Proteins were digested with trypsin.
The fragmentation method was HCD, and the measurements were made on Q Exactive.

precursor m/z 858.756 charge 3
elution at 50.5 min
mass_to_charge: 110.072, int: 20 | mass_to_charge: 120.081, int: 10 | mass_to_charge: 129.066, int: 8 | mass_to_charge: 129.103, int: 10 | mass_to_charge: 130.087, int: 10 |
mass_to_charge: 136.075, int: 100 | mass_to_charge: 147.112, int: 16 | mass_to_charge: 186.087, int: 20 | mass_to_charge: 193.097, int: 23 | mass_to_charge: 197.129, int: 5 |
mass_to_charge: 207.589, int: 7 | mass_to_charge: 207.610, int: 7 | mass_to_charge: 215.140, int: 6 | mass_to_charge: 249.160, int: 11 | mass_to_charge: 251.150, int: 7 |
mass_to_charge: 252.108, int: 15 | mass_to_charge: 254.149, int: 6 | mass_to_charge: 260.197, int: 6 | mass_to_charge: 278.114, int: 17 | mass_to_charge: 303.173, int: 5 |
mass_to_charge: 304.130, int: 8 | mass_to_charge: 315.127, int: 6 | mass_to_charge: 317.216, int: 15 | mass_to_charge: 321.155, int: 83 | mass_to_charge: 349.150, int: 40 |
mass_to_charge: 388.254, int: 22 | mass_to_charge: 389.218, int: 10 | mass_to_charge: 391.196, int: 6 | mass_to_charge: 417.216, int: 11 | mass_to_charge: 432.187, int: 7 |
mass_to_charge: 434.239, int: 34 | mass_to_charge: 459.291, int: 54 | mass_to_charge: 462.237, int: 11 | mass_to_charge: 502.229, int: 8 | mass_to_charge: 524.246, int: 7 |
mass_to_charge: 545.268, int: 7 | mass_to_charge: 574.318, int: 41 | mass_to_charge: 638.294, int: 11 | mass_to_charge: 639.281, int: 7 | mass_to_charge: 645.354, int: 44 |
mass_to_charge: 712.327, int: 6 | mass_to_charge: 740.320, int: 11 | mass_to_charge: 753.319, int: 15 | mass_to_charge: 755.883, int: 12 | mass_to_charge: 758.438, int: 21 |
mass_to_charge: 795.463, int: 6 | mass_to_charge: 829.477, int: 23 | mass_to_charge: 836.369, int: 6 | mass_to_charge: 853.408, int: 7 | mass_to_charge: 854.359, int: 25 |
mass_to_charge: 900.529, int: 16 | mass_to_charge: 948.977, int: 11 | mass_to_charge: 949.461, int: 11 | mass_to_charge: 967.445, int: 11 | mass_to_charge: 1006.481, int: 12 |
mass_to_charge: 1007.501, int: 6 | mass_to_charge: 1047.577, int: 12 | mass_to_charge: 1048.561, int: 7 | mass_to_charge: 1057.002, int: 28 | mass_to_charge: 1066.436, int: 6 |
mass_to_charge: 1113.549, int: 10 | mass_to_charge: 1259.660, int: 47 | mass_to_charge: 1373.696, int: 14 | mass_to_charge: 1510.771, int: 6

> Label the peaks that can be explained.
m/z 147.112: y1
m/z 260.197: y2
m/z 317.216: y3
m/z 388.254: y4
m/z 459.291: y5
m/z 574.318: y6
m/z 645.354: y7
m/z 758.438: y8
m/z 829.477: y9
m/z 1047.577: y11
m/z 1259.660: y13
m/z 1373.696: y14
m/z 1510.771: y15
m/z 755.883: y15++
m/z 948.977: y19++
m/z 1006.481: y20++
m/z 1057.002: y21++
m/z 1113.549: y22++
m/z 129.066: b2
m/z 186.087: b3
m/z 349.150: b4
m/z 462.237: b5
m/z 836.369: b9
m/z 129.103: y1-H2O
m/z 130.087: y1-NH3
m/z 545.268: b6-H2O
m/z 321.155: a4
m/z 434.239: a5
m/z 197.129: int. LT-H2O
m/z 215.140: int. LT
m/z 251.150: int. LH
m/z 252.108: int. HN
m/z 278.114: int. GGY
m/z 315.127: int. N(+0.98)AAG
m/z 391.196: int. GGYL
m/z 502.229: int. PDFAA
m/z 110.072: H immonium
m/z 120.081: F immonium
m/z 136.075: Y immonium

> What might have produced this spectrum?
AGGYLTDGTDLHNPDFAAIAN(+0.98)AAGIK (confident, 99%)